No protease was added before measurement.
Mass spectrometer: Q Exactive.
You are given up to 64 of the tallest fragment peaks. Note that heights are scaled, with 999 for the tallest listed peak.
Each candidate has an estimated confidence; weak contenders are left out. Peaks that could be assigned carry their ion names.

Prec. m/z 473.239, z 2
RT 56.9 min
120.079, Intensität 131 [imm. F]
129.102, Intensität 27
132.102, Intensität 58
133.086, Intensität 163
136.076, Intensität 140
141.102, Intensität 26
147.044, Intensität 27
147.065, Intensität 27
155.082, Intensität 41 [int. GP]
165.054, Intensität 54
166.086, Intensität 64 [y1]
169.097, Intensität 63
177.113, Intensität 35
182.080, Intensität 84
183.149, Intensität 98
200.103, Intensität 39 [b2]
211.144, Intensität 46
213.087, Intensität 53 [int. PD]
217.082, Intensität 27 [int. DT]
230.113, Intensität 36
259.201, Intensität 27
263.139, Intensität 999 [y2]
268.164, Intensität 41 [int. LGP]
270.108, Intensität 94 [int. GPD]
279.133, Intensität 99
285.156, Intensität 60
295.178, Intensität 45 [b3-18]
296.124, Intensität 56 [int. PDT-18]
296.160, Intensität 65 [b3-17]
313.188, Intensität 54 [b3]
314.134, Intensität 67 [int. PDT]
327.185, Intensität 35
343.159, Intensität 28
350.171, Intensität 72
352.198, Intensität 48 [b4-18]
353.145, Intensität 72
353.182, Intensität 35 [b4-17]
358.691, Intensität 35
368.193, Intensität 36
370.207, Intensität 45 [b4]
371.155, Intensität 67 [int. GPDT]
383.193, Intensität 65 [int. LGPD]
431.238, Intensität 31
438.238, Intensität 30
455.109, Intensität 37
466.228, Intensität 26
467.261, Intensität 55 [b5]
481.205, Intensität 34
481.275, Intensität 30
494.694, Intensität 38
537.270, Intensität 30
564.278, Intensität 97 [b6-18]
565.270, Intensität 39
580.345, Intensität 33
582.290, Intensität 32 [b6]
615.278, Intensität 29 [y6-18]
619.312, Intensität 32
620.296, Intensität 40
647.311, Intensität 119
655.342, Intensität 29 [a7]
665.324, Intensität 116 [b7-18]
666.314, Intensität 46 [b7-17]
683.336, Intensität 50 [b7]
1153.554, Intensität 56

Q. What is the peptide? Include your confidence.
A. QALGPDTPF
Match confidence: very high, 99%